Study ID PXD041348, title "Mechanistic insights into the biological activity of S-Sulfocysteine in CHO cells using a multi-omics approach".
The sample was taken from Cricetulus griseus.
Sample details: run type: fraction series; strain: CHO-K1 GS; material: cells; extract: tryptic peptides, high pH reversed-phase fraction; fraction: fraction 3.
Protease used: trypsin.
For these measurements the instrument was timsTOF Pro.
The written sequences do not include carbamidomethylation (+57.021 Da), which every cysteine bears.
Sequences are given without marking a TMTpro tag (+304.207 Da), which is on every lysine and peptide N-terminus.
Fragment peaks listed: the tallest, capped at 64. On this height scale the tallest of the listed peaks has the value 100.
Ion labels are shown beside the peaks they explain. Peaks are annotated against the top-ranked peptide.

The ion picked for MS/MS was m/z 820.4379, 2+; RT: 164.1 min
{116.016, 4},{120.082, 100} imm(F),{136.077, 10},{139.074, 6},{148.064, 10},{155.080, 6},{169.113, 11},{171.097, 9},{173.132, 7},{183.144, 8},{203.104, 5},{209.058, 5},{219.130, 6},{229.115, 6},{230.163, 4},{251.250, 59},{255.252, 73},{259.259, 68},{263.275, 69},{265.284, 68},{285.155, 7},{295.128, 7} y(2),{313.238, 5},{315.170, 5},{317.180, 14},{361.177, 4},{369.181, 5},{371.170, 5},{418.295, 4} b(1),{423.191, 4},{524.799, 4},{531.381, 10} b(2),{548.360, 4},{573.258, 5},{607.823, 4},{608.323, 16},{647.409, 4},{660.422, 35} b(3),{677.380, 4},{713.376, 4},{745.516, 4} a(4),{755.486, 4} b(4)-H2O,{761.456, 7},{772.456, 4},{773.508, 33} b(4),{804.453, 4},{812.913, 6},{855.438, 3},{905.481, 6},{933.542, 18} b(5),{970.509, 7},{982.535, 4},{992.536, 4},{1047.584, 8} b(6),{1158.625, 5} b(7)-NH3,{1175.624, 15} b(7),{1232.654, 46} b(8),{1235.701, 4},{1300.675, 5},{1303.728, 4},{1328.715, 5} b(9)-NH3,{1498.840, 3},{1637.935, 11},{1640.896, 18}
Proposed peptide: LLELCNQGLFE (firm, 99%)
Monoisotopic mass: 1638.8612 Da | Matched intensity: 32% | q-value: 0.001 | Termini: one end was not made by the enzyme